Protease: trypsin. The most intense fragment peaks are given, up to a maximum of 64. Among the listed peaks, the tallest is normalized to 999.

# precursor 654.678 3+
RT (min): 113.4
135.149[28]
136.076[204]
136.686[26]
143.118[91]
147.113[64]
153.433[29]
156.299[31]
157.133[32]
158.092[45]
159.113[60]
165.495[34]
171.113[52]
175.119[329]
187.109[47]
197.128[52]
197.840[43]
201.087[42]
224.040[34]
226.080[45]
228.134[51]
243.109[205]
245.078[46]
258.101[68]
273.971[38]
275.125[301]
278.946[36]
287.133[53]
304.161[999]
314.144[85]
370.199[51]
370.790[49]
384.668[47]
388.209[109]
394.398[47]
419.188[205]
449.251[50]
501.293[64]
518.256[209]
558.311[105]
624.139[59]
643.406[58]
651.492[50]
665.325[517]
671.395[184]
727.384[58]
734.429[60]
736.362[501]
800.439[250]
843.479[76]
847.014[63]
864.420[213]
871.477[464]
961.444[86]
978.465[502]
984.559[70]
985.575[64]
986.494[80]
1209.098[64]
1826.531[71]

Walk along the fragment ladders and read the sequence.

With a charge of 3+, the precursor at m/z 654.678 amounts to 1961.012 Da as a neutral molecule.

y series, C-terminal end first, starting from the mass of water plus a proton (19.018):
y1 175.119: +156.101 = R
y2 304.161: +129.042 = E
y3 419.188: +115.027 = D
y4 518.256: +99.068 = V
y5 665.325: +147.069 = F
y6 736.362: +71.037 = A
y7 864.420: +128.058 = Q
y8 978.465: +114.045 = N
From the last y ion to the whole peptide (MH+): 983.55 = an unresolved gap

b series | from N-terminus | start H+ (1.007):
b2 275.125: +274.118 = perhaps H + H
b3 388.209: +113.084 = L/I
b4 501.293: +113.084 = L/I
b5 558.311: +57.018 = G
b6 671.395: +113.084 = L/I
b7 800.439: +129.044 = E
b8 871.477: +71.038 = A
b9 984.559: +113.082 = L/I

Combined: <274.118>LLGLEALNQAFVDER. These steps give only the mass of each gap. L = Leu or Ile.

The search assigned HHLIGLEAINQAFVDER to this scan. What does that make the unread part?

274.118 Da is HH, whose residues add up to 274.118.
The peptide's calculated mass is 1961.012 Da.

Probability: 99%
Identified fragments: internal-IG-CO = 143.118, y1-NH3+ = 158.092, internal-IG = 171.113, y1+ = 175.119, internal-EA = 201.087, internal-IN = 228.134, internal-NQ = 243.109, internal-DE = 245.078, b2+ = 275.125, y2-NH3+ = 287.133, y2+ = 304.161, internal-NQA = 314.144, b3-H2O+ = 370.199, b3+ = 388.209, y3+ = 419.188, b4+ = 501.293, y4+ = 518.256, b5+ = 558.311, a6+ = 643.406, y5+ = 665.325, b6+ = 671.395, y6+ = 736.362, b7+ = 800.439, a8+ = 843.479, y7+ = 864.420, b8+ = 871.477, y8-NH3+ = 961.444, y8+ = 978.465, b9+ = 984.559